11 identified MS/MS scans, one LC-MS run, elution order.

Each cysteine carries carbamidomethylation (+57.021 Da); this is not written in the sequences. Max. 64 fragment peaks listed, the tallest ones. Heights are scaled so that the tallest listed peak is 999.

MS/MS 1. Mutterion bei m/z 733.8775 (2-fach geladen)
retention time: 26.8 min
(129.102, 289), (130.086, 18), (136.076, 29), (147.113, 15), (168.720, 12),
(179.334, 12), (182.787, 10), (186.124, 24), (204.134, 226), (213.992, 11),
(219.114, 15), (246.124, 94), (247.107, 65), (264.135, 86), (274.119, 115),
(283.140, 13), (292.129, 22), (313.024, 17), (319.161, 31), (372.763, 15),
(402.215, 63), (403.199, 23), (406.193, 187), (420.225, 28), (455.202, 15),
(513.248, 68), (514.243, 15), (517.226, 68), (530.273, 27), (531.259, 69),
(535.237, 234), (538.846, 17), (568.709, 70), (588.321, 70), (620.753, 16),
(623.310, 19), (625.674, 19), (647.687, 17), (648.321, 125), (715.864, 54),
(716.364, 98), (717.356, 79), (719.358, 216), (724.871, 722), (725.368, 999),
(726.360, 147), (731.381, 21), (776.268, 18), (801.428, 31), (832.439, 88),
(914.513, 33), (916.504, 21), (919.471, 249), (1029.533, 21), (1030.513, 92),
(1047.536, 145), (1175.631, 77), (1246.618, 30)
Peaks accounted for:
147.113  y1 +K
204.134  y2 +G
319.161  y3 +D
406.193  y4 +S
535.237  y5 +E
648.321  y6 +I
719.358  y7 +A
832.439  y8 +L
919.471  y9 +S
1047.536  y10 +Q
1175.631  y11 +K
588.321  y11++
292.129  b2 +QY
420.225  b3 +K
129.102  y1-H2O
130.086  y1-NH3
186.124  y2-H2O
517.226  y5-H2O
1029.533  y10-H2O
1030.513  y10-NH3
274.119  b2-H2O
402.215  b3-H2O
403.199  b3-NH3
530.273  b4-H2O
531.259  b4-NH3
731.381  b6-NH3
801.428  b7-H2O
914.513  b8-H2O
623.310  b11-H2O++
264.135  a2
724.871  precursor-H2O++
725.368  precursor-NH3++
136.076  imm Y
Call: QYKQSLAIESDGK
Estimated probability: 99%
Theoretical neutral mass: 1465.7413 Da
Taxon: Homo sapiens
Stretches of unproven order: Q1-Y2

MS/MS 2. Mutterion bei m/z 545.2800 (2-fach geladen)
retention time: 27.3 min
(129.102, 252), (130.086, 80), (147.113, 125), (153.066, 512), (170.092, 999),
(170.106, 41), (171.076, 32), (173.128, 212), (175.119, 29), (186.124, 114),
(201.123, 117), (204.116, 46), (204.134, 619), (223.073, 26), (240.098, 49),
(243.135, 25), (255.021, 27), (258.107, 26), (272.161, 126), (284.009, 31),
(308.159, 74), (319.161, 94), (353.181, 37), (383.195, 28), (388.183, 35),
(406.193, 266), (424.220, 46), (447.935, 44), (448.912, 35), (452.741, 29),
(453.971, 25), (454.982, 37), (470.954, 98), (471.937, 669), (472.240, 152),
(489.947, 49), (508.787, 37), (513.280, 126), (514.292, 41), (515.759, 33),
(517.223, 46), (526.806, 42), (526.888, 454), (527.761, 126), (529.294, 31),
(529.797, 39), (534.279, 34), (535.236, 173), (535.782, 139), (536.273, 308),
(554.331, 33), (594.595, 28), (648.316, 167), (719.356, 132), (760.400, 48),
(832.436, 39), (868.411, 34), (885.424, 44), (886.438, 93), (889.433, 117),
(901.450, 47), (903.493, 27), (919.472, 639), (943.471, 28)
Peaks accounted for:
147.113  y1 +K
204.134  y2 +G
319.161  y3 +D
406.193  y4 +S
535.236  y5 +E
648.316  y6 +I
719.356  y7 +A
832.436  y8 +L
919.472  y9 +S
171.076  b1 +[Acetyl]-Q
258.107  b2 +S
129.102  y1-H2O
130.086  y1-NH3
186.124  y2-H2O
388.183  y4-H2O
517.223  y5-H2O
240.098  b2-H2O
353.181  b3-H2O
424.220  b4-H2O
868.411  b8-H2O
536.273  precursor-H2O++
272.161  int(SLA)
Call: [Acetyl]-QSLAIESDGK
Estimated probability: 90%
Theoretical neutral mass: 1088.5350 Da
Taxon: Homo sapiens
Stretches of unproven order: none

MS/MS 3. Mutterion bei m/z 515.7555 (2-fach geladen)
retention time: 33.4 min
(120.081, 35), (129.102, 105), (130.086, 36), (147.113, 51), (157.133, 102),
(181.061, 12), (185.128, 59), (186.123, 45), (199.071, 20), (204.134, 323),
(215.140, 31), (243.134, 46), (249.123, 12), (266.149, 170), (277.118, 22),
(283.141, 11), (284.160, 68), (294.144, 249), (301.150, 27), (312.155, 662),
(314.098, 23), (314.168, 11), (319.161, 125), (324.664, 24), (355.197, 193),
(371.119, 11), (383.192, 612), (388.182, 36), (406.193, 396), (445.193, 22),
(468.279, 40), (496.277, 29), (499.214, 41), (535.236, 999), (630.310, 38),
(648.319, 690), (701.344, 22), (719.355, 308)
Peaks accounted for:
147.113  y1 +K
204.134  y2 +G
319.161  y3 +D
406.193  y4 +S
535.236  y5 +E
648.319  y6 +I
324.664  y6++
719.355  y7 +A
199.071  b2 +[Gln->pyro-Glu]-QS
312.155  b3 +L
383.192  b4 +A
496.277  b5 +I
129.102  y1-H2O
130.086  y1-NH3
186.123  y2-H2O
301.150  y3-H2O
388.182  y4-H2O
630.310  y6-H2O
701.344  y7-H2O
181.061  b2-H2O
294.144  b3-H2O
284.160  a3
355.197  a4
468.279  a5
157.133  int(LA-CO)
185.128  int(LA)
215.140  int(IE-CO)
243.134  int(IE)
445.193  int(IESD)
Call: [Gln->pyro-Glu]-QSLAIESDGK
Estimated probability: 99%
Theoretical neutral mass: 1029.4979 Da
Taxon: Homo sapiens
Stretches of unproven order: Q1-S2

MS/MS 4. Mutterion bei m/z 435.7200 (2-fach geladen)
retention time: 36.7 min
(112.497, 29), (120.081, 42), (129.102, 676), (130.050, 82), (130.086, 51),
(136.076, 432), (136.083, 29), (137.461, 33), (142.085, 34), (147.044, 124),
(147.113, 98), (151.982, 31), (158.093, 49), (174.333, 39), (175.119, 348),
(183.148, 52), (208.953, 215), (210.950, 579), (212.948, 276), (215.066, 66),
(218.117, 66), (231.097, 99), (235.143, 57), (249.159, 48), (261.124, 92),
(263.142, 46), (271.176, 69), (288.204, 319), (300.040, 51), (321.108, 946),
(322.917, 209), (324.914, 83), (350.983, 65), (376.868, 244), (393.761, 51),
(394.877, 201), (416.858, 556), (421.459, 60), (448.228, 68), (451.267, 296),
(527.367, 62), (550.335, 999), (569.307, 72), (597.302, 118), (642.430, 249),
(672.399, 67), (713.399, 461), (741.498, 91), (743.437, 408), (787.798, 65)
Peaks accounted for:
175.119  y1 +R
288.204  y2 +L
451.267  y3 +Y
550.335  y4 +V
713.399  y5 +Y
321.108  b2 +[Acetyl]-DY
158.093  y1-NH3
271.176  y2-NH3
130.050  a1
136.076  imm Y
Call: [Acetyl]-DYVYLR
Estimated probability: 99%
Theoretical neutral mass: 869.4283 Da
Taxon: Homo sapiens
Stretches of unproven order: none

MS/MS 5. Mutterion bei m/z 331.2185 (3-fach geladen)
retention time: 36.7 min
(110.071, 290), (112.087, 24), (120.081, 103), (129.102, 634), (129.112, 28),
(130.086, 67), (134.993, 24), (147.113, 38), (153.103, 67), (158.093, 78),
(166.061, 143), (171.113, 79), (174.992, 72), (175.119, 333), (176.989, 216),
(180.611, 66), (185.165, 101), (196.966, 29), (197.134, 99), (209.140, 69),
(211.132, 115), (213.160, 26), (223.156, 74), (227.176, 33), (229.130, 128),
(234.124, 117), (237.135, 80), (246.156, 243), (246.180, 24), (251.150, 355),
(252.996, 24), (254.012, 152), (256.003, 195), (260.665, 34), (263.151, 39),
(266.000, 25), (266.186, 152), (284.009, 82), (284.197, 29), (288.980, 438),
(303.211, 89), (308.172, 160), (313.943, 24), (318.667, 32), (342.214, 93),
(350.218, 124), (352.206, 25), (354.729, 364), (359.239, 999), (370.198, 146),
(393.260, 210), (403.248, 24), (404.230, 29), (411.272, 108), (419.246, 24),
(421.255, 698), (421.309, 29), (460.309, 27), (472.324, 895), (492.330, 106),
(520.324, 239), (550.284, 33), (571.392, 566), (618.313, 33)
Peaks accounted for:
175.119  y1 +R
246.156  y2 +A
359.239  y3 +L
472.324  y4 +I
571.392  y5 +V
354.729  y6++ +H
411.272  y7++ +I
171.113  b1 +[Acetyl]-K
284.197  b2 +I
421.255  b3 +H
211.132  b3++
520.324  b4 +V
260.665  b4++
158.093  y1-NH3
229.130  y2-NH3
342.214  y3-NH3
266.186  b2-H2O
403.248  b3-H2O
404.230  b3-NH3
393.260  a3
492.330  a4
185.165  int(VI-CO)
209.140  int(HV-CO)
213.160  int(VI)
223.156  int(IH-CO)
227.176  int(IL)
237.135  int(HV)
251.150  int(IH)
350.218  int(IHV)
110.071  imm H
112.087  imm R-NH3
129.112  imm R
Call: [Acetyl]-KIHVILAR
Estimated probability: 99%
Theoretical neutral mass: 990.6338 Da
Taxon: Homo sapiens
Stretches of unproven order: none

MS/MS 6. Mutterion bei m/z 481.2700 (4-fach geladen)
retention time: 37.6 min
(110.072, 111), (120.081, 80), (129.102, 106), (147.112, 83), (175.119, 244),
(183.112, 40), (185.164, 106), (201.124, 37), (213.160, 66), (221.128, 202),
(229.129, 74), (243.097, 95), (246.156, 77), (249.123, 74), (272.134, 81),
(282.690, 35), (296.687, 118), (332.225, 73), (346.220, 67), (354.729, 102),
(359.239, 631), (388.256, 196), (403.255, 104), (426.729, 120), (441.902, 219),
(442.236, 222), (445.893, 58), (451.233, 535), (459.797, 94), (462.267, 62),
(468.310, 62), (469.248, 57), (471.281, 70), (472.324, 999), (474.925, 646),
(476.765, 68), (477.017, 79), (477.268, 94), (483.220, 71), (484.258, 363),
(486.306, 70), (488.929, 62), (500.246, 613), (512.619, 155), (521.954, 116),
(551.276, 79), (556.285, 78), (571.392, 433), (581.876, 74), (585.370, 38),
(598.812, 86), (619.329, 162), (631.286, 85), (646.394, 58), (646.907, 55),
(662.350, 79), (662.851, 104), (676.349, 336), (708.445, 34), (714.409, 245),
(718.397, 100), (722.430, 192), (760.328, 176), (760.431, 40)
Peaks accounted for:
175.119  y1 +R
246.156  y2 +A
359.239  y3 +L
472.324  y4 +I
571.392  y5 +V
708.445  y6 +H
354.729  y6++
581.876  y10++
388.256  y10+++
646.394  y11++ +E
272.134  b2 +RD
500.246  b4 +LD
631.286  b5 +M
760.328  b6 +E
551.276  b9++ +GRK
676.349  b11++ +IH
451.233  b11+++
484.258  b12+++ +V
521.954  b13+++ +I
229.129  y2-NH3
760.431  y13-H2O++
483.220  b4-NH3
598.812  b10-H2O++
477.017  precursor-NH3++++
185.164  int(VI-CO)
213.160  int(VI)
110.072  imm H
477.268  precursor-NH3++++ 13C
Call: RDLDMEGRKIHVILAR
Estimated probability: 90%
Theoretical neutral mass: 1921.0680 Da
Taxon: Homo sapiens
Stretches of unproven order: R1-D2, L3-D4, G7-K9

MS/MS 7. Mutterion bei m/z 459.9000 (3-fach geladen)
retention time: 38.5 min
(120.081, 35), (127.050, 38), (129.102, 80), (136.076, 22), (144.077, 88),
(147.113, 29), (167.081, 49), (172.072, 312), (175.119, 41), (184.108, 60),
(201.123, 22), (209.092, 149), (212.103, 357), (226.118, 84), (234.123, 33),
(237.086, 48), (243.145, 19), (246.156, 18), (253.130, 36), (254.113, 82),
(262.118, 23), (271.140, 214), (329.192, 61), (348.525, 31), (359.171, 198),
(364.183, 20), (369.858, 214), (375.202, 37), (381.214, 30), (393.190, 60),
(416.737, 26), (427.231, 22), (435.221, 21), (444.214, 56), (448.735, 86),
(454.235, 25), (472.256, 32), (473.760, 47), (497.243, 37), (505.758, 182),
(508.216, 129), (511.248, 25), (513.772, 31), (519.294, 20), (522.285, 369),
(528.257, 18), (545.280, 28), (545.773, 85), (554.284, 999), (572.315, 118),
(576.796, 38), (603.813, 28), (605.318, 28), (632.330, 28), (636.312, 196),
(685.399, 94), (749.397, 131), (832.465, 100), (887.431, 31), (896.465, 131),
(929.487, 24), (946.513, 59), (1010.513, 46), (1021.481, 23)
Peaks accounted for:
175.119  y1 +R
246.156  y2 +A
393.190  y3 +M[Oxidation]
508.216  y4 +D
636.312  y5 +K
749.397  y6 +L
375.202  y6++
896.465  y7 +F
448.735  y7++
1010.513  y8 +N
505.758  y8++
554.284  y9++ +P
369.858  y9+++
603.813  y10++ +V
632.330  y11++ +G
172.072  b2 +NG
271.140  b3 +V
329.192  y3-CH4SO
572.315  y5-CH4SO
685.399  y6-CH4SO
832.465  y7-CH4SO
416.737  y7-CH4SO++
946.513  y8-CH4SO
473.760  y8-CH4SO++
497.243  y8-NH3++
522.285  y9-CH4SO++
545.280  y9-H2O++
545.773  y9-NH3++
253.130  b3-H2O
254.113  b3-NH3
427.231  b8-NH3++
144.077  a2
243.145  a3
184.108  int(PN-CO)
212.103  int(PN)
234.123  int(NF-CO)
262.118  int(NF)
359.171  int(PNF)
472.256  int(PNFL)
120.081  imm F
Call: NGVPNFLKDM[Oxidation]AR
Estimated probability: 90%
Theoretical neutral mass: 1376.6871 Da
Taxon: Homo sapiens
Stretches of unproven order: none

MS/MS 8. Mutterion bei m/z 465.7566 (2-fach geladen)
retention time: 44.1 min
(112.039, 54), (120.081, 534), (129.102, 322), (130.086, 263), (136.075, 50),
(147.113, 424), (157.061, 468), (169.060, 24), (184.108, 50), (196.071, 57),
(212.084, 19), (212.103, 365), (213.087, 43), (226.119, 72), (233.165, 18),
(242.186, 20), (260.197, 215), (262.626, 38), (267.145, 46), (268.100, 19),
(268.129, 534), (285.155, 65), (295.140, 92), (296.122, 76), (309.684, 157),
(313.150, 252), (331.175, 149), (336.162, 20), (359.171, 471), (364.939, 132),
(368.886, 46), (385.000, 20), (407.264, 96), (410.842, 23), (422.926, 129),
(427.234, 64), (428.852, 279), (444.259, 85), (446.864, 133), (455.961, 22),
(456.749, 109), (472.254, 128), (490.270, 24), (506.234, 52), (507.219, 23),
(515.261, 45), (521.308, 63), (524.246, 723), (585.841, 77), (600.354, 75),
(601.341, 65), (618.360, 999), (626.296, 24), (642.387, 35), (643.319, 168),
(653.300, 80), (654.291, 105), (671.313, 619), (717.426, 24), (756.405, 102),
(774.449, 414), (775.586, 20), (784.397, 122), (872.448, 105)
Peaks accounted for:
147.113  y1 +K
260.197  y2 +L
407.264  y3 +F
521.308  y4 +N
618.360  y5 +P
309.684  y5++
717.426  y6 +V
774.449  y7 +G
157.061  b1 +[Acetyl]-N
313.150  b3 +GV
524.246  b5 +PN
671.313  b6 +F
784.397  b7 +L
129.102  y1-H2O
130.086  y1-NH3
242.186  y2-H2O
196.071  b2-H2O
295.140  b3-H2O
296.122  b3-NH3
506.234  b5-H2O
507.219  b5-NH3
653.300  b6-H2O
654.291  b6-NH3
285.155  a3
643.319  a6
756.405  a7
456.749  precursor-H2O++
184.108  int(PN-CO)
212.103  int(PN)
359.171  int(PNF)
472.254  int(PNFL)
120.081  imm F
Call: [Acetyl]-NGVPNFLK
Estimated probability: 99%
Theoretical neutral mass: 929.4971 Da
Taxon: Homo sapiens
Stretches of unproven order: none

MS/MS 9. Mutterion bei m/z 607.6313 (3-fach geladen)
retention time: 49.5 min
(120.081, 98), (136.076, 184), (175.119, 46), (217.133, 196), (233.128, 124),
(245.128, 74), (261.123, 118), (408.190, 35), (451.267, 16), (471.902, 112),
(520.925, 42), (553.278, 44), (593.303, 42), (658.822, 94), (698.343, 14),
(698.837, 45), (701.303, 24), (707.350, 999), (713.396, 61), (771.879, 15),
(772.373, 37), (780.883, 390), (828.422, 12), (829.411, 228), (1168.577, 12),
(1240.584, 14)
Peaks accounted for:
175.119  y1 +R
451.267  y3 +YL
713.396  y5 +YV
828.422  y6 +D
593.303  y9++ +SNR
658.822  y10++ +M
707.350  y11++ +P
471.902  y11+++
780.883  y12++ +F
520.925  y12+++
829.411  y13++ +P
553.278  y13+++
261.123  b2 +YP
408.190  b3 +F
1168.577  y9-NH3
698.343  y11-H2O++
698.837  y11-NH3++
771.879  y12-H2O++
772.373  y12-NH3++
233.128  a2
217.133  int(PF-CO)
245.128  int(PF)
701.303  int(PMSNRD)
120.081  imm F
136.076  imm Y
Call: YPFPMSNRDYVYLR
Estimated probability: 99%
Theoretical neutral mass: 1819.8716 Da
Taxon: Homo sapiens
Stretches of unproven order: S6-R8, Y10-V11, Y12-L13

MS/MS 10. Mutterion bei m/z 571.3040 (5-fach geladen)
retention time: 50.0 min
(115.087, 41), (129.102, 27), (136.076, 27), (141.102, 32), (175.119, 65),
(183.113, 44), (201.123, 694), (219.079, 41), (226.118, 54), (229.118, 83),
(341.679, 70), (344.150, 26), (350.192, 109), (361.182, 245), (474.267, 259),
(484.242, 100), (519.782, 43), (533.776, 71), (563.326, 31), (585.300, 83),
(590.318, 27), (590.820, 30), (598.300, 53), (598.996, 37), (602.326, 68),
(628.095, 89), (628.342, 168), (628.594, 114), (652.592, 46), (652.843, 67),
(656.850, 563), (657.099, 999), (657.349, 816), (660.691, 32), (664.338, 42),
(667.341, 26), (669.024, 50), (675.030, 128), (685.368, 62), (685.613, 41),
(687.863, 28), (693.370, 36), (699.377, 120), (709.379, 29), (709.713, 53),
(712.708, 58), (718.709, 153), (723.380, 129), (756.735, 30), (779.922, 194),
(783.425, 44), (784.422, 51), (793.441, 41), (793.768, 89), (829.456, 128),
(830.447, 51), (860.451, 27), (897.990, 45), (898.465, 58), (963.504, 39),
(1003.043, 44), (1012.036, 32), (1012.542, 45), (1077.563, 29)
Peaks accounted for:
175.119  y1 +R
361.182  y3 +GE
474.267  y4 +L
602.326  y5 +Q
699.377  y6 +P
350.192  y6++
723.380  y13++
779.922  y14++ +I
829.456  y15++ +V
897.990  y16++ +H
598.996  y16+++
793.441  y21+++
229.118  b2 +DL
598.300  b10++
1012.036  b18++
675.030  b18+++
1077.563  b19++ +M
718.709  b19+++
585.300  y5-NH3
341.679  y6-NH3++
1003.043  b18-H2O++
201.123  a2
793.768  y21+++ 13C
1012.542  b18++ 13C
Call: DLDMEGRKIHVILARSTSMPQLGER
Estimated probability: 99%
Theoretical neutral mass: 2851.4797 Da
Taxon: Homo sapiens
Stretches of unproven order: D1-L2, D3-M4, E5-I9, L13-S18, G23-E24

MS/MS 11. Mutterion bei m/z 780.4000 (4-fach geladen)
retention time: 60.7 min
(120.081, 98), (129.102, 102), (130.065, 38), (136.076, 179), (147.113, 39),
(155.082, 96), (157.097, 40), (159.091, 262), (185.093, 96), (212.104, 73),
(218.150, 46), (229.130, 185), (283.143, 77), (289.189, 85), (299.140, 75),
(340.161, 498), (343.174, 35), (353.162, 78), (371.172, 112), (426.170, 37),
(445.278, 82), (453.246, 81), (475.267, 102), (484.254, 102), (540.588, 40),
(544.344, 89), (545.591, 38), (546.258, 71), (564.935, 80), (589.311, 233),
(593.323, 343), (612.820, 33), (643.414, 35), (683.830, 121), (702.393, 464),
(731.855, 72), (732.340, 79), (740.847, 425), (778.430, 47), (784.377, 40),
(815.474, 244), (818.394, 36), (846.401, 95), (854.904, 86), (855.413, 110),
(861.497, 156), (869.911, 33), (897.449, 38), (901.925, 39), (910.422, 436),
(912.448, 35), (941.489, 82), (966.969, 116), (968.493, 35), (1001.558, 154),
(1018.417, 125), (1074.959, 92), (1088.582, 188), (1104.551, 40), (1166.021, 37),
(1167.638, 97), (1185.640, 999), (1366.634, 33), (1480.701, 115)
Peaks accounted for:
147.113  y1 +K
218.150  y2 +A
289.189  y3 +A
475.267  y4 +W
589.311  y5 +N
702.393  y6 +I
815.474  y7 +L
1001.558  y8 +W
1088.582  y9 +S
1185.640  y10 +P
593.323  y10++
778.430  b7
941.489  b8 +Y
1104.551  b9 +Y
1366.634  b11 +FD
683.830  b11++
1480.701  b12 +N
740.847  b12++
545.591  b14+++ +PG
846.401  b15++ +G
910.422  b16++ +Q
966.969  b17++ +I
129.102  y1-H2O
1167.638  y10-H2O
731.855  b12-H2O++
732.340  b12-NH3++
901.925  b16-NH3++
155.082  int(PG)
157.097  int(PS-CO)
185.093  int(PS)
212.104  int(NP)
340.161  int(PGGQ)
353.162  int(PSW-H2O)
371.172  int(PSW)
453.246  int(PGGQI)
484.254  int(IPSW)
120.081  imm F
136.076  imm Y
159.091  imm W
Call: KGSKVFMYYFDNPGGQIPSWLINWAAK isolated at M+1
Estimated probability: 90%
Theoretical neutral mass: 3116.5582 Da
Taxon: Homo sapiens
Stretches of unproven order: K1-M7, F10-D11, P13-G14

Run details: Derived from Homo sapiens. Proteins were digested with trypsin. Fragmentation = HCD.